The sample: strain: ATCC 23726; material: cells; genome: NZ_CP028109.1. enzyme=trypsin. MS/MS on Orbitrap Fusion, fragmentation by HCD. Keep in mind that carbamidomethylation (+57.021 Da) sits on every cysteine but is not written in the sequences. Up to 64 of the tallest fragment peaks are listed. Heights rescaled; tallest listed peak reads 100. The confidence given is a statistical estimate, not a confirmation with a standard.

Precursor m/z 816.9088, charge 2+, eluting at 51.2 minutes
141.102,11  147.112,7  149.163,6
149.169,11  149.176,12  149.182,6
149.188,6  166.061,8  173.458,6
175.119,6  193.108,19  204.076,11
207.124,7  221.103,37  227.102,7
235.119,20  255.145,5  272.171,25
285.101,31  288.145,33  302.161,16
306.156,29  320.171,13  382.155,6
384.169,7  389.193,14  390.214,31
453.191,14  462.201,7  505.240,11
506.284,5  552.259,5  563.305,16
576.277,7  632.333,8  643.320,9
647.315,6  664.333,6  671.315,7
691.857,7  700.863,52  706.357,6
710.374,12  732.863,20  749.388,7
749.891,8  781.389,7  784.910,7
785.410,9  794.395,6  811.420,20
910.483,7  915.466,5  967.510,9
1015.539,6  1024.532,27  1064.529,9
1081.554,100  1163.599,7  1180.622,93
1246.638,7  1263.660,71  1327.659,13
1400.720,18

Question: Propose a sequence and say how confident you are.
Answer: APHM[+15.9949]VGGGVTFGPHPR, almost certain, 99%

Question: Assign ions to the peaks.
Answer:
175.119: y1
272.171: y2
506.284: y4
563.305: y5
710.374: y6
811.420: y7
910.483: y8
967.510: y9
1024.532: y10
1081.554: y11
1180.622: y12
1327.659: y13
664.333: y13^2
732.863: y14^2
781.389: y15^2
306.156: b3
453.191: b4
552.259: b5
255.145: y2-17
794.395: y7-17
1064.529: y11-17
1163.599: y12-17
1263.660: y13-64
632.333: y13-64^2
1400.720: y14-64
700.863: y14-64^2
749.388: y15-64^2
288.145: b3-18
389.193: b4-64
141.102: a2
784.910: p-64^2
207.124: internal-PH-28
235.119: internal-PH
285.101: internal-HM[+15.9949]
382.155: internal-PHM[+15.9949]
384.169: internal-HM[+15.9949]V
749.891: y15-64^2+i
785.410: p-64^2+i